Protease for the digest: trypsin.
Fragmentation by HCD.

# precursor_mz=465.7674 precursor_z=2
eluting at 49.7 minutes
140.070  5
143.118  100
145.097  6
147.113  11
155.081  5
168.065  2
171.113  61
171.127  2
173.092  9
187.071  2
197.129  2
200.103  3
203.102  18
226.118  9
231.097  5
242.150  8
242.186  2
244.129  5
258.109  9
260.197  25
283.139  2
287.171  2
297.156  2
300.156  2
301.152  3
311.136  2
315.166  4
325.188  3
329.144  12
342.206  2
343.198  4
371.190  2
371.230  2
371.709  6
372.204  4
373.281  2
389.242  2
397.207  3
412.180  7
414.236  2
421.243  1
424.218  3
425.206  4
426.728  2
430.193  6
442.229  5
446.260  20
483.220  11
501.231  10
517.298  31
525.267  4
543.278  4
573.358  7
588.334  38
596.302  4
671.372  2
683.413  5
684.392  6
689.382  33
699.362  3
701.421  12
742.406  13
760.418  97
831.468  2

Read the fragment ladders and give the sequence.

Precursor: m/z 465.7674; charge: 2+; neutral mass: 929.520 Da.

y series, C-terminal residue first, counted from water plus a proton (19.018):
y1 147.113: +128.095 = K
y2 260.197: +113.084 = L/I
y3 389.242: +129.045 = E
y4 446.260: +57.018 = G
y5 517.298: +71.038 = A
y6 588.334: +71.036 = A
y7 689.382: +101.048 = T
y8 760.418: +71.036 = A
The gap from the last y ion to the whole peptide (MH+) is 170.11, which corresponds to maybe A + V, or G + L/I; order not shown

b series, N-terminal end first, starting from the mass of a proton (1.007):
b2 171.113: +170.106 = maybe A + V, or G + L/I; order not shown
b3 242.150: +71.037 = A
b4 343.198: +101.048 = T
b5 414.236: +71.038 = A

Together the steps give <gap 170.106>ATAAGELK, with each open stretch written as its mass. L stands for leucine or isoleucine, which have the same mass.

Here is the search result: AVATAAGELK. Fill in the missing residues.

AV accounts for the 170.106 gap (calc. 170.106).
Its calculated mass is 929.518 Da, and the precursor gives 929.520.

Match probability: 0.99
Fragment matches: a2 (143.12); internal AT-CO (145.10); y1 (147.11); internal AT-H2O (155.08); b2 (171.11); internal AT (173.09); internal GE (187.07); internal AAG (200.10); internal ATA-H2O (226.12); b3 (242.15); y2-H2O (242.19); internal ATA (244.13); internal AGE (258.11); y2 (260.20); internal GEL (300.16); internal TAAG (301.15); internal ATAA (315.17); b4-H2O (325.19); internal AAGE (329.14); b4 (343.20); internal AGEL (371.19); y3-H2O (371.23); y8-H2O++ (371.71); y8-NH3++ (372.20); y3 (389.24); b5 (414.24); y9-H2O++ (421.24); y4 (446.26); y5 (517.30); y6 (588.33); y7-H2O (671.37); y7 (689.38); y8-H2O (742.41); y8 (760.42)